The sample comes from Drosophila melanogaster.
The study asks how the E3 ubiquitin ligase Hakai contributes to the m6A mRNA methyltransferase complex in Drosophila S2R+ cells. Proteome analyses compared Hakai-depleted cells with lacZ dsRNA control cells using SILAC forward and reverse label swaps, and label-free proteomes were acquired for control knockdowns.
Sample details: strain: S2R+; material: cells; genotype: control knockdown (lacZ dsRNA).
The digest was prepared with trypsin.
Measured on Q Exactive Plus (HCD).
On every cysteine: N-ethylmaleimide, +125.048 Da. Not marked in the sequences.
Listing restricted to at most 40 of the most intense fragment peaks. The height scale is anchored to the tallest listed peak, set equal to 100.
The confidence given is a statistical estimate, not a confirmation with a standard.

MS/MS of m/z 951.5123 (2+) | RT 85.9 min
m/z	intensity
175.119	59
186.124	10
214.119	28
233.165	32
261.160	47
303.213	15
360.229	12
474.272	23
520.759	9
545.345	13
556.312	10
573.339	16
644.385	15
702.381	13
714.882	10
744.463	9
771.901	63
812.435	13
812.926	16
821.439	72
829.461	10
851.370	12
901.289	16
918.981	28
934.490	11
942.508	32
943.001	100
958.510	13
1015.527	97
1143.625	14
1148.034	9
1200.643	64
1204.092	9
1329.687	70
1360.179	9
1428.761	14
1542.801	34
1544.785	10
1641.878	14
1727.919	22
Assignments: precursor-17^2 (943.001), y9 (1015.527), y15^2 (821.439), y12 (1329.687), y11 (1200.643), y14^2 (771.901), y1 (175.119), b2 (261.160), y14 (1542.801), a2 (233.165), precursor-18^2 (942.508), VN internal (214.119), b4 (474.272), b16 (1727.919), b5 (573.339), y15-17^2 (812.926), y2 (303.213), y5 (644.385), y10 (1143.625), y15 (1641.878), y13 (1428.761), a5 (545.345), b6 (702.381), y7-17 (812.435), y8 (958.510), b3 (360.229), GK internal (186.124), b5-17 (556.312), y13^2 (714.882), y7 (829.461)
Peptide: FIVNVEGKGENANNIKR
Probability: 99%
Calculated monoisotopic mass: 1901.0119 Da | Intensity explained: 89% | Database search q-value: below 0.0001 | From protein: Leucine-rich PPR motif-containing protein, mitochondrial (bsf, Q9VJ86) | Precursor neutral mass: 1901.010 Da | Order not fixed by the main ion series: F1-I2, N11-A12, N13-I15